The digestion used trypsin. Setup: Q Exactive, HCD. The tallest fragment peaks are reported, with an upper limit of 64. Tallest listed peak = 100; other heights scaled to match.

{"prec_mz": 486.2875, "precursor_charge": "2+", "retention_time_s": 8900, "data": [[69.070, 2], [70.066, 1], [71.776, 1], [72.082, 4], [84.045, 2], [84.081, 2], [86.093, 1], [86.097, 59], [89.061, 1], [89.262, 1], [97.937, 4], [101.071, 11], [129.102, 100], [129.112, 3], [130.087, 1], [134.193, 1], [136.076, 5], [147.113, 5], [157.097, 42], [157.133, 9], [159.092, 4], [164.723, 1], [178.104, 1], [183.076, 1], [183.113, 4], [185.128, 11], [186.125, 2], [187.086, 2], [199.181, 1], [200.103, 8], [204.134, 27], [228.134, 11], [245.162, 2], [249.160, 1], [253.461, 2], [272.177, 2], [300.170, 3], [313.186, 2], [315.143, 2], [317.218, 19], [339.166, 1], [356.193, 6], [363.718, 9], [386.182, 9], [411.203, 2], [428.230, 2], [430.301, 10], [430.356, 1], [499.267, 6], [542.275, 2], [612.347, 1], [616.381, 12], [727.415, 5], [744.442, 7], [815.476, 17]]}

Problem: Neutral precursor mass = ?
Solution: 970.560 Da, the result of (m/z minus 1.00728) times 2.

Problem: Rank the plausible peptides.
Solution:
- [Carbamyl]-IAQWLLGK, 0.90

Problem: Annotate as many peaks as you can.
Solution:
| m/z | ion |
|---|---|
| 129.10 | a1 |
| 86.10 | Imm-L/I |
| 157.10 | b1 |
| 204.13 | y2 |
| 317.22 | y3 |
| 815.48 | y7 |
| 616.38 | y5 |
| 228.13 | b2 |
| 101.07 | Imm-Q |
| 430.30 | y4 |
| 386.18 | internal AQW |
| 200.10 | internal AQ |
| 744.44 | y6 |
| 356.19 | b3 |
| 499.27 | internal AQWL |
| 147.11 | y1 |
| 727.42 | y6-17 |
| 159.09 | Imm-W |
| 300.17 | internal WL |
| 84.05 | Imm-Q-17 |
| 542.28 | b4 |
| 428.23 | internal QWL |
| 186.13 | y2-18 |
| 272.18 | internal WL-28 |
| 315.14 | internal QW |
| 84.08 | Imm-K-17 |
| 339.17 | b3-17 |
| 130.09 | y1-17 |

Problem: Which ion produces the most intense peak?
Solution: The ion a1 gives the peak at m/z 129.102; it corresponds to the first residue (I), charge 1+, minus CO.

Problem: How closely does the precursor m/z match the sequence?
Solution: Compared with the calculated m/z (486.2873), the error amounts to +0.5 ppm.

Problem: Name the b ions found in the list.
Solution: b1, b2, b3 and b4.